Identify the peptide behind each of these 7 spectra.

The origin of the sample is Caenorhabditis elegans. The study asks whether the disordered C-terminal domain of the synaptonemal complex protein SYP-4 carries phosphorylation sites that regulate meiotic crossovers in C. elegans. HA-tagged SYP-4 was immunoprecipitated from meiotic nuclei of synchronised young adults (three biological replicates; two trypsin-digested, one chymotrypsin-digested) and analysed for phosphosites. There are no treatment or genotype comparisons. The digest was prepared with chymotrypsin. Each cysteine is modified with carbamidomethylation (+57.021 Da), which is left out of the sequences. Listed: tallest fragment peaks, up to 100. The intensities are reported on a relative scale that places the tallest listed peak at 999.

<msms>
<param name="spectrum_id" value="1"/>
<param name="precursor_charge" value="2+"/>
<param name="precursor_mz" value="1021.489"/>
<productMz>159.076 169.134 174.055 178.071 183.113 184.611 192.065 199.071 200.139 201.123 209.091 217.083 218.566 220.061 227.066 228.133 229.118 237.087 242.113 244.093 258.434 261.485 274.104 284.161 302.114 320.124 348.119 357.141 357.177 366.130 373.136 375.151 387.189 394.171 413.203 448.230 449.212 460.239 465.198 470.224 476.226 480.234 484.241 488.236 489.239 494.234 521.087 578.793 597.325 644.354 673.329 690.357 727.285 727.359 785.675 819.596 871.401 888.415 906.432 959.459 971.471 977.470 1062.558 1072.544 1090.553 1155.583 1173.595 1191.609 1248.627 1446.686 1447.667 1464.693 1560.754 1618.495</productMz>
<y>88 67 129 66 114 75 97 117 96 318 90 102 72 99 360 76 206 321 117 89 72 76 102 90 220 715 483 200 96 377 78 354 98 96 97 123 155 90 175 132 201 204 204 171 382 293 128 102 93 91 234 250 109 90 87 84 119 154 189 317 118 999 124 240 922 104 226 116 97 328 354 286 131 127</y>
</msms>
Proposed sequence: QVEHPVSEAITGTDLVEW[+31.9898]
Estimated confidence: good, 90%
Intensity explained: 67%
Taxon: Caenorhabditis elegans
Annotated peaks:
* 159.076 = TG internal
* 199.071 = SE-H2O internal
* 200.139 = a2
* 201.123 = VE-CO internal
* 217.083 = SE internal
* 228.133 = b2
* 229.118 = VE internal
* 237.087 = y1
* 274.104 = GTD internal
* 284.161 = PVS internal
* 348.119 = y2-H2O
* 357.177 = b3
* 366.130 = y2
* 375.151 = TGTD internal
* 387.189 = VSEA internal
* 413.203 = PVSE internal
* 465.198 = y3
* 476.226 = b4-H2O
* 480.234 = b9-H2O^2
* 484.241 = PVSEA internal
* 489.239 = b9^2
* 494.234 = b4
* 597.325 = PVSEAI internal
* 673.329 = b6-NH3
* 690.357 = b6
* 888.415 = b8-H2O
* 906.432 = b8
* 959.459 = b9-H2O
* 977.470 = b9
* 1062.558 = a10
* 1072.544 = b10-H2O
* 1090.553 = b10
* 1173.595 = b11-H2O
* 1191.609 = b11
* 1248.627 = b12
* 1446.686 = b14-H2O
* 1447.667 = b14-NH3
* 1464.693 = b14
* 1560.754 = b15-NH3

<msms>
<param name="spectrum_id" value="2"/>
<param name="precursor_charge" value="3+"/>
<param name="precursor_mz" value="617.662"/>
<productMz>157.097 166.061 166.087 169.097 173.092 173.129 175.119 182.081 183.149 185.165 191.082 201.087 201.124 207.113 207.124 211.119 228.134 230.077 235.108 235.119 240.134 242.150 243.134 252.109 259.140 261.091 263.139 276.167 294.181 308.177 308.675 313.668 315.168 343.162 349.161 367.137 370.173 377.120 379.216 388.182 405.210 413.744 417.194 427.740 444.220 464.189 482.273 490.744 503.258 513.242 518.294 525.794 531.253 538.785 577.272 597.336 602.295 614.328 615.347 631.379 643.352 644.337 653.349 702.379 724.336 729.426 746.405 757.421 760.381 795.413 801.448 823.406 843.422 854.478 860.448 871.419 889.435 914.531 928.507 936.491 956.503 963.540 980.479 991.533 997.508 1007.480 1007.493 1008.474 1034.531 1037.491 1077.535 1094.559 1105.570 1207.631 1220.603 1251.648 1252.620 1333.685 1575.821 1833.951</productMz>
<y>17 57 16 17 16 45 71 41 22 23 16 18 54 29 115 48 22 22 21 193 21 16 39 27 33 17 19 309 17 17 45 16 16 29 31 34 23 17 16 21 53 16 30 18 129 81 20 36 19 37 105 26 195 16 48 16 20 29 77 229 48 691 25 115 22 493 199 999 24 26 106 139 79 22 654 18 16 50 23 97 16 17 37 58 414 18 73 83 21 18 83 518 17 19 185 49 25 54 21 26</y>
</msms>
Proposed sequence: ARTDSLLPHNDLIETR
Estimated confidence: firm, 99%
Intensity explained: 78%
Taxon: Caenorhabditis elegans
Annotated peaks:
* 173.129 = SL-CO internal
* 175.119 = y1
* 201.124 = SL internal
* 207.124 = PH-CO internal
* 211.119 = b2-NH3
* 230.077 = ND internal
* 235.119 = PH internal
* 243.134 = IE internal
* 252.109 = HN internal
* 259.140 = y2-NH3
* 276.167 = y2
* 313.668 = b6-H2O^2
* 343.162 = NDL internal
* 349.161 = PHN internal
* 367.137 = HND internal
* 379.216 = b7^2
* 388.182 = y3-NH3
* 405.210 = y3
* 427.740 = b8^2
* 444.220 = b4
* 464.189 = PHND internal
* 490.744 = y8-NH3^2
* 503.258 = a5
* 513.242 = b5-H2O
* 518.294 = y4
* 531.253 = b5
* 577.272 = PHNDL internal
* 602.295 = b11-NH3^2
* 631.379 = y5
* 644.337 = b6
* 729.426 = a7
* 746.405 = y6
* 757.421 = b7
* 843.422 = y7-NH3
* 854.478 = b8
* 860.448 = y7
* 963.540 = a9
* 980.479 = y8-NH3
* 991.533 = b9
* 997.508 = y8
* 1077.535 = y9-NH3
* 1094.559 = y9
* 1105.570 = b10
* 1220.603 = b11
* 1333.685 = b12
* 1575.821 = b14

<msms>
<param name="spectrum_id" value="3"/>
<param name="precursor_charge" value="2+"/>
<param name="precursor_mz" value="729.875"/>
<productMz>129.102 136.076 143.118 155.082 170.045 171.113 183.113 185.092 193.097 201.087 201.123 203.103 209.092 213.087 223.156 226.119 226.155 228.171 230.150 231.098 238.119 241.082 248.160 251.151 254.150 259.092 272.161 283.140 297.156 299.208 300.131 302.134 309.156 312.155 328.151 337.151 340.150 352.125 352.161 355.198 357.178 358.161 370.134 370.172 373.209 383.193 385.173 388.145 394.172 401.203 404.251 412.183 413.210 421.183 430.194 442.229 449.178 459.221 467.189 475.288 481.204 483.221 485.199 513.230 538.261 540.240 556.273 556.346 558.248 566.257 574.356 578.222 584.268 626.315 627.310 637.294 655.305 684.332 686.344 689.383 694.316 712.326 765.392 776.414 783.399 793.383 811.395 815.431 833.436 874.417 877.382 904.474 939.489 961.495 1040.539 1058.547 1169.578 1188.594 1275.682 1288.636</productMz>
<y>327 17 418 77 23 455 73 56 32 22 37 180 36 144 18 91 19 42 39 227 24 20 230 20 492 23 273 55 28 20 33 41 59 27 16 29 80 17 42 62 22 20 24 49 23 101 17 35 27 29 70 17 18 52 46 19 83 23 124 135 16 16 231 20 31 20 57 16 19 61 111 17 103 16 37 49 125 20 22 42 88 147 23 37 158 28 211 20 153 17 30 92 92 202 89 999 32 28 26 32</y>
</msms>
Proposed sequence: AVTEPGAGSDVAGVKT
Estimated confidence: firm, 99%
Intensity explained: 64%
Taxon: Caenorhabditis elegans
Annotated peaks:
* 143.118 = a2
* 155.082 = PG internal
* 171.113 = b2
* 183.113 = VT-H2O internal
* 201.123 = VT internal
* 203.103 = TE-CO internal
* 213.087 = TE-H2O internal
* 226.119 = PGA internal
* 228.171 = VK internal
* 230.150 = y2-H2O
* 231.098 = TE internal
* 248.160 = y2
* 254.150 = b3-H2O
* 272.161 = b3
* 283.140 = PGAG internal
* 302.134 = SDV internal
* 328.151 = TEP internal
* 370.172 = PGAGS internal
* 373.209 = a4
* 383.193 = b4-H2O
* 385.173 = TEPG internal
* 401.203 = b4
* 404.251 = y4
* 475.288 = y5
* 485.199 = PGAGSD internal
* 556.346 = y6-H2O
* 574.356 = y6
* 626.315 = b7
* 689.383 = y7
* 776.414 = y8
* 815.431 = y9-H2O
* 833.436 = y9
* 904.474 = y10
* 961.495 = y11
* 1040.539 = y12-H2O
* 1058.547 = y12
* 1169.578 = y13-H2O
* 1288.636 = y14

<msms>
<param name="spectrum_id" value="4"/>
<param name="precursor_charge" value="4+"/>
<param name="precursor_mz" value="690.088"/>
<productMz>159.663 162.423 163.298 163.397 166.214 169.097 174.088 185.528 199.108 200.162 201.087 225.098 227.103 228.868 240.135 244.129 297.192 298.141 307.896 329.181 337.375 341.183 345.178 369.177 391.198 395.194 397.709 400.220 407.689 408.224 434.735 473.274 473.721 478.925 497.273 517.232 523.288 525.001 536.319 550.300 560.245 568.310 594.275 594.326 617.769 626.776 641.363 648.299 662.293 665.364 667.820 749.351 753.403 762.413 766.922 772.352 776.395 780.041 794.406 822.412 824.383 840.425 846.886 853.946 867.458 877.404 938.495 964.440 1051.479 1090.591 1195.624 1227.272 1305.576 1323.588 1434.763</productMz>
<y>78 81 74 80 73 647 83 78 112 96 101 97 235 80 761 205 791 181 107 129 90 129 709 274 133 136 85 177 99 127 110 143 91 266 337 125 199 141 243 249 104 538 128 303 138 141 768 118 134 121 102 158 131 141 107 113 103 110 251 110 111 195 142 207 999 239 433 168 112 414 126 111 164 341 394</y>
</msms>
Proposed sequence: KDFKDDGASSGGSAPAAEKAPEPAKPAAS
Estimated confidence: firm, 99%
Intensity explained: 70%
Taxon: Caenorhabditis elegans
Annotated peaks:
* 169.097 = AP internal
* 201.087 = AE internal
* 227.103 = b2-NH3
* 240.135 = APA internal
* 244.129 = b2
* 297.192 = KAP internal
* 298.141 = APE internal
* 329.181 = AEK internal
* 345.178 = y4
* 369.177 = PAAE internal
* 391.198 = b3
* 395.194 = APEP internal
* 400.220 = AAEK internal
* 473.274 = y5
* 473.721 = b9-H2O^2
* 478.925 = y15^3
* 497.273 = PAAEK internal
* 517.232 = b10-H2O^2
* 523.288 = PEPAK internal
* 536.319 = PAKPAA internal
* 568.310 = PAAEKA internal
* 617.769 = b13-H2O^2
* 626.776 = b13^2
* 641.363 = y7
* 662.293 = b14^2
* 749.351 = b6
* 753.403 = y16^2
* 853.946 = y19^2
* 867.458 = y9
* 877.404 = b8
* 938.495 = y10
* 964.440 = b9
* 1051.479 = b10
* 1195.624 = y12
* 1305.576 = b14-H2O
* 1323.588 = b14
* 1434.763 = y15

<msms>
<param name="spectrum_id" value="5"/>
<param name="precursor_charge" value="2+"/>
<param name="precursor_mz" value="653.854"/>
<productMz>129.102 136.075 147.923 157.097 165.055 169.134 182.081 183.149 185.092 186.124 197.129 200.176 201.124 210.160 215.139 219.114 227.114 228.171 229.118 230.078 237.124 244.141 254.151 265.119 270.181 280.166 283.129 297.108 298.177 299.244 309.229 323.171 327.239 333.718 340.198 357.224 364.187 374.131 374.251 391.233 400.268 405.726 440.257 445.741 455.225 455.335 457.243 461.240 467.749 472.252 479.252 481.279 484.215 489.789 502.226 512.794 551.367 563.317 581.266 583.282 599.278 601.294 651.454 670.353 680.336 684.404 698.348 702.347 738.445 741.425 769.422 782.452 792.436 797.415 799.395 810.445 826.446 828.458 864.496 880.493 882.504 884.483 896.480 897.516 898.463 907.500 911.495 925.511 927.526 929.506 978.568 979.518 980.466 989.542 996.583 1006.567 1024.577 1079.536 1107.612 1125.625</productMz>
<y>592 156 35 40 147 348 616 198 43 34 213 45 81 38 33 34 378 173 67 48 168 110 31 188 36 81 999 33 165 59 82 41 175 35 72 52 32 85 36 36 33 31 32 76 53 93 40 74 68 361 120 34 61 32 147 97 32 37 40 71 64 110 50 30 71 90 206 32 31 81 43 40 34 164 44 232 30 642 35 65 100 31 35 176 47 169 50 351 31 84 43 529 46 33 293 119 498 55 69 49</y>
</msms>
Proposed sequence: KVVKNDGSPVTY
Estimated confidence: firm, 99%
Intensity explained: 58%
Taxon: Caenorhabditis elegans
Annotated peaks:
* 136.075 = imm. Y
* 157.097 = SP-CO internal
* 169.134 = PV-CO internal
* 182.081 = y1
* 185.092 = SP internal
* 197.129 = PV internal
* 200.176 = a2
* 201.124 = VT internal
* 210.160 = b2-H2O
* 228.171 = b2
* 230.078 = ND internal
* 265.119 = y2-H2O
* 280.166 = PVT-H2O internal
* 283.129 = y2
* 298.177 = PVT internal
* 299.244 = a3
* 309.229 = b3-H2O
* 327.239 = b3
* 364.187 = y3-H2O
* 374.131 = NDGS internal
* 405.726 = b8-H2O^2
* 455.335 = b4
* 457.243 = VKND internal
* 461.240 = y4-H2O
* 479.252 = y4
* 512.794 = b10^2
* 551.367 = b5-H2O
* 563.317 = b11^2
* 684.404 = b6
* 741.425 = b7
* 810.445 = b8-H2O
* 828.458 = b8
* 897.516 = a9
* 907.500 = b9-H2O
* 925.511 = b9
* 980.466 = y9
* 996.583 = a10
* 1006.567 = b10-H2O
* 1024.577 = b10
* 1079.536 = y10
* 1107.612 = b11-H2O
* 1125.625 = b11

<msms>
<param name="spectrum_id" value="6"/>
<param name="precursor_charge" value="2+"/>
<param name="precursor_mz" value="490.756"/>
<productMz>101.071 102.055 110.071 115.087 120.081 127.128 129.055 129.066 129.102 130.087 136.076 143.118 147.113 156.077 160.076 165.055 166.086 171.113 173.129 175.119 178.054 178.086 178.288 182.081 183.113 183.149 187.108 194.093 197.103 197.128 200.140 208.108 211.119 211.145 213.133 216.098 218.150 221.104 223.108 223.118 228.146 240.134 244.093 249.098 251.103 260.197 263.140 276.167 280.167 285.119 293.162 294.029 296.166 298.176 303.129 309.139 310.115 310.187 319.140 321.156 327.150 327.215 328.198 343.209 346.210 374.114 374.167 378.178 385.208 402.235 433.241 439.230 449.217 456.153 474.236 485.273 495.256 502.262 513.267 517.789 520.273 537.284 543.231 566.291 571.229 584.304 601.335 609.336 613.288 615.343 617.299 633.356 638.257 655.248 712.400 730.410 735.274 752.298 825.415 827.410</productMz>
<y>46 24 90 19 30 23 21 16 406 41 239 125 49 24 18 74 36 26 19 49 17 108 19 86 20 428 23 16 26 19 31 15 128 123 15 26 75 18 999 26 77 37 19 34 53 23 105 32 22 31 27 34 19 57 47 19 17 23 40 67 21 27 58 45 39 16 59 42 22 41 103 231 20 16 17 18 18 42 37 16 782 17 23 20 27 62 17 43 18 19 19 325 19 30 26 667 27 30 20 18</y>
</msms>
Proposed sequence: SYPISSQAK
Estimated confidence: firm, 99%
Intensity explained: 66%
Taxon: Caenorhabditis elegans
Annotated peaks:
* 101.071 = imm. Q
* 129.102 = y1-H2O
* 130.087 = y1-NH3
* 136.076 = imm. Y
* 147.113 = y1
* 183.149 = PI-CO internal
* 200.140 = y2-H2O
* 211.145 = PI internal
* 216.098 = SQ internal
* 218.150 = y2
* 223.108 = a2
* 251.103 = b2
* 280.167 = PIS-H2O internal
* 285.119 = SSQ-H2O internal
* 298.176 = PIS internal
* 303.129 = SSQ internal
* 328.198 = y3-H2O
* 346.210 = y3
* 374.167 = SSQA internal
* 385.208 = PISS internal
* 433.241 = y4
* 502.262 = y5-H2O
* 513.267 = PISSQ internal
* 520.273 = y5
* 584.304 = PISSQA internal
* 615.343 = y6-H2O
* 617.299 = b6-H2O
* 633.356 = y6
* 712.400 = y7-H2O
* 730.410 = y7

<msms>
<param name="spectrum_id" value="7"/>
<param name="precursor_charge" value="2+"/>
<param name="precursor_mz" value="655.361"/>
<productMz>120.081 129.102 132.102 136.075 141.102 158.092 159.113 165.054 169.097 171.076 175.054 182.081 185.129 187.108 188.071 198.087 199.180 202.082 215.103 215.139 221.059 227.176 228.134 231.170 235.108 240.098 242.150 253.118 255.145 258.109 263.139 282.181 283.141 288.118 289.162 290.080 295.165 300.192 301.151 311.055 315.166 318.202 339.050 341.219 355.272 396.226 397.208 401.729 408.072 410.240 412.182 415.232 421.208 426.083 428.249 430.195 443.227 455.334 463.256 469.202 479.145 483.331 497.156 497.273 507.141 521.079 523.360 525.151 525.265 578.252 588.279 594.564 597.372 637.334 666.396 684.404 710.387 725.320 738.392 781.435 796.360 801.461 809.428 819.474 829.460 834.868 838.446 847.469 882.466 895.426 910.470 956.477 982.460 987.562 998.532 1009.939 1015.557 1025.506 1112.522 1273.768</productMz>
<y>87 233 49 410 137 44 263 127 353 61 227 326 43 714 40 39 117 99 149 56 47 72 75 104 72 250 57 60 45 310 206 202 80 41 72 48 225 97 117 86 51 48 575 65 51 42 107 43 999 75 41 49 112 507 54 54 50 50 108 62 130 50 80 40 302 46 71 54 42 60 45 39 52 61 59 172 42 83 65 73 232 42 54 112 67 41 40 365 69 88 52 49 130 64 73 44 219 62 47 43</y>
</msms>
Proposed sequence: KILGANSYPALY
Estimated confidence: firm, 99%
Intensity explained: 20%
Taxon: Caenorhabditis elegans
Annotated peaks:
* 136.075 = imm. Y
* 182.081 = y1
* 295.165 = y2
* 355.272 = b3
* 415.232 = b8-H2O^2
* 455.334 = a5
* 463.256 = y4
* 483.331 = b5
* 597.372 = b6
* 666.396 = b7-H2O
* 684.404 = b7
* 819.474 = a8
* 829.460 = b8-H2O
* 847.469 = b8
* 987.562 = a10
* 998.532 = b10-NH3
* 1015.557 = b10